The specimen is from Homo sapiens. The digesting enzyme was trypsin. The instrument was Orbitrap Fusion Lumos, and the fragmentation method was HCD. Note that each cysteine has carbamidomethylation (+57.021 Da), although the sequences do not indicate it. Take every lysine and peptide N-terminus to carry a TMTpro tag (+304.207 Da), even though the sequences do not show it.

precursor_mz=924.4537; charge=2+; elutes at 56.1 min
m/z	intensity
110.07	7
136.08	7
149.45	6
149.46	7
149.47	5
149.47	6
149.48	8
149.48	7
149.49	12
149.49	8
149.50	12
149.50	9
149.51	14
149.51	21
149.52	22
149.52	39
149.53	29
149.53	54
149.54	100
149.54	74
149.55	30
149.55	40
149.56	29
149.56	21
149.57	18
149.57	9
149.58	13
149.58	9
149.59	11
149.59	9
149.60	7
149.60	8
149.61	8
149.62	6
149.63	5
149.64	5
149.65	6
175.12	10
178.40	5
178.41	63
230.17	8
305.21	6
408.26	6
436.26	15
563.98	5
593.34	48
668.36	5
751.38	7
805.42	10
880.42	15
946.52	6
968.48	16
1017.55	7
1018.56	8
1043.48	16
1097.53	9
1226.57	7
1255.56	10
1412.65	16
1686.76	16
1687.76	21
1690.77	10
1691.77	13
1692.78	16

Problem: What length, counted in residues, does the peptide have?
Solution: It contains 12 residues.

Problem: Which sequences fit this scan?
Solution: MWEEYPDVYGVR (99%)

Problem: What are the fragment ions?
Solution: 136.08 = Y immonium | 175.12 = y(1) | 305.21 = intact tag | 408.26 = a(1) | 436.26 = b(1) | 593.34 = y(5) | 751.38 = b(3) | 805.42 = y(7) | 880.42 = b(4) | 968.48 = y(8) | 1043.48 = b(5) | 1097.53 = y(9) | 1226.57 = y(10) | 1255.56 = b(7) | 1412.65 = y(11)

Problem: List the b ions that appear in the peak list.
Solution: b1, b3, b4, b5 and b7.

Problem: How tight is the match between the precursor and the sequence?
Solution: Since the calculated m/z is 924.4515, the error works out to +2.4 ppm.

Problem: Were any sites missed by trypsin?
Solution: No missed sites.

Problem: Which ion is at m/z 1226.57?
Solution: m/z 1226.57 is due to y(10), that is, the last 10 residues (EEYPDVYGVR), charge 1+.